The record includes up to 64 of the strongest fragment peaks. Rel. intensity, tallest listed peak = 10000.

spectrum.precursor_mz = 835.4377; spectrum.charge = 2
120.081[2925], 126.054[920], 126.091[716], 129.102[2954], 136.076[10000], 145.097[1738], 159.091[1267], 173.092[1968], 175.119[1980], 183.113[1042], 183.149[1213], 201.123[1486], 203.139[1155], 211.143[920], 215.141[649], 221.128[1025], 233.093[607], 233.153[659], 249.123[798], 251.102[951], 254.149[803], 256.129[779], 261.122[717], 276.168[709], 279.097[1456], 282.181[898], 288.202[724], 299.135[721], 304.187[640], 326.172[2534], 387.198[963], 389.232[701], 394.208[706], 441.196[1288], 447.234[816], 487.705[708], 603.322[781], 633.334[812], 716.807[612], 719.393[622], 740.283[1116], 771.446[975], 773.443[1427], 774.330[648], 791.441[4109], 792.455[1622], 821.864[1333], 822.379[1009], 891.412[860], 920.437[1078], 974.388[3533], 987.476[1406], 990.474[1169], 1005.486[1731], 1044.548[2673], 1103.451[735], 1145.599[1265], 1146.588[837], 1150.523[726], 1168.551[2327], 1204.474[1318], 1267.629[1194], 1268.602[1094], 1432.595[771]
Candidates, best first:
1. TFKPLDDSTYVVTAL	0.85
Chemical formula: C77H120N16O25 | Monoisotopic mass: 1668.8611 Da | Error: -0.1 ppm | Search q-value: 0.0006 | Organism: Drosophila melanogaster
What each peak is:
120.081: F immonium
136.076: Y immonium
203.139: y2
221.128: a2
249.123: b2
304.187: y3
326.172: int. PLD
441.196: int. PLDD
987.476: b9-H2O
1005.486: b9
1168.551: b10
1267.629: b11

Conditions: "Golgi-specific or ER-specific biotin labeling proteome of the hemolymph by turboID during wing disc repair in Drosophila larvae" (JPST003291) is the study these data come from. The material is from Drosophila melanogaster. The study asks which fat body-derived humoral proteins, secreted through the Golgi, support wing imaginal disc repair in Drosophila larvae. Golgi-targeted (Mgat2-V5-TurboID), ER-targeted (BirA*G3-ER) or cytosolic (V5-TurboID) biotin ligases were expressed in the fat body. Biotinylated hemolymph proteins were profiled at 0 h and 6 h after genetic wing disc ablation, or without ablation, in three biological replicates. Experimental condition: material: larval hemolymph; genotype: fat body Mgat2-V5-TurboID (Golgi-targeted); treatment: wing disc ablation. The protease here was trypsin. The peptide ions were fragmented by HCD; the mass spectrometer was Q Exactive.